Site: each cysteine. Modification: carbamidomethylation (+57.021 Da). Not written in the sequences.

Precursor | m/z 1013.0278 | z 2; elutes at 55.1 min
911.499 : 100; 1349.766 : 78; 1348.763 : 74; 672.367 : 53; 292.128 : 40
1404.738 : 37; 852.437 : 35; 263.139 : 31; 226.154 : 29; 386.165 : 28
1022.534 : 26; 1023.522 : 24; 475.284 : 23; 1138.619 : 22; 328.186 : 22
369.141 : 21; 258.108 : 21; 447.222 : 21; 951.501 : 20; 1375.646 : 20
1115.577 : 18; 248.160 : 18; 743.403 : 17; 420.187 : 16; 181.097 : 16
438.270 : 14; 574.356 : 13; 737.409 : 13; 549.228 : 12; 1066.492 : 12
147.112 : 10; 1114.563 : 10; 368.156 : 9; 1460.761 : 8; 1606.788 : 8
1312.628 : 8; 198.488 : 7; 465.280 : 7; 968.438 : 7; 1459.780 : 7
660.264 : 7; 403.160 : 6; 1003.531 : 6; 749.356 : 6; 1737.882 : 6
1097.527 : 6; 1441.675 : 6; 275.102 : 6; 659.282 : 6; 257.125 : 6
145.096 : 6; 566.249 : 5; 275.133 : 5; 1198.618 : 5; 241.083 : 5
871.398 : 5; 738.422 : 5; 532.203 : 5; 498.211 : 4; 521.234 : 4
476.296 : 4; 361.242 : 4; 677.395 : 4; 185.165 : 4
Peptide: YQQEQPIVQPAAPKPSPF, probability 0.99
Mods: none; Calculated mass: 2024.0367 Da; Precursor error: +2.1 ppm; Matched intensity: 61%; Cleavages seen: 10 of 17; Neutral mass: 2024.041 Da
Identified fragments:
911.499,y9
1349.766,y13 isotope
1348.763,y13
672.367,y6
292.128,b2
263.139,y2
226.154,int PK
386.165,int QQE
1022.534,y10-NH3
1138.619,y11
258.108,int QE
447.222,y4
743.403,y7
420.187,b3
438.270,int QPIV
549.228,b4
1114.563,b9
368.156,int QQE-H2O
465.280,int PAAPK
1459.780,y14-NH3
660.264,b5-NH3
403.160,b3-NH3
1097.527,b9-NH3
275.102,b2-NH3
659.282,b5-H2O
257.125,int QQ
532.203,b4-NH3
521.234,a4

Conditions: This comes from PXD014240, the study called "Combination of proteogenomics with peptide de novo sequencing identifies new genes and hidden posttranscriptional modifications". Taxon: Sordaria macrospora. Sample conditions: strain: R19027 (wild type); genotype: wild type; genome: PRJNA391581; material: mycelium; time: 7 days; medium: BMM liquid medium; method: trypsin digestion, pH 8. The proteins had been digested by trypsin.